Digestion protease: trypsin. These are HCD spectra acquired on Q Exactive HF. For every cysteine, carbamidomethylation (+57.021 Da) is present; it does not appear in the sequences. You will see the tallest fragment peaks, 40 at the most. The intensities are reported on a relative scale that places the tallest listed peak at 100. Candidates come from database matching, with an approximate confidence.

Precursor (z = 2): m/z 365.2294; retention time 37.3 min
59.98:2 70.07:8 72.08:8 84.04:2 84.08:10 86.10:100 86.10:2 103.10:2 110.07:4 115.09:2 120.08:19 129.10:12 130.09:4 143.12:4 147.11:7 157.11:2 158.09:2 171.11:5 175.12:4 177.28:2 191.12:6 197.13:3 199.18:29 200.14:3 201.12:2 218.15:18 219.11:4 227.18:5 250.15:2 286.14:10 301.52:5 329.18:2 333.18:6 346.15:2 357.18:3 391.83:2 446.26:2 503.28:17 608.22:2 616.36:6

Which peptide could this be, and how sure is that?
LLGLDAK (99%)

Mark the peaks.
84.08  imm(K-NH3)
86.10  imm(L/I)
129.10  y1-H2O
130.09  y1-NH3
143.12  int. LG-CO
147.11  y1
171.11  int. LG
199.18  a2
200.14  y2-H2O
201.12  y2-NH3
218.15  y2
227.18  b2
286.14  int. GLD
333.18  y3
357.18  int. GLDA
446.26  y4
503.28  y5
616.36  y6

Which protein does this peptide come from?
Zinc-dependent metalloprotease (OGH68_20405, A0ABY6I997), residues 321 to 327.

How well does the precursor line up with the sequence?
We calculate m/z 365.2289, so the error is +1.4 ppm.

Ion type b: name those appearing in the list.
b2.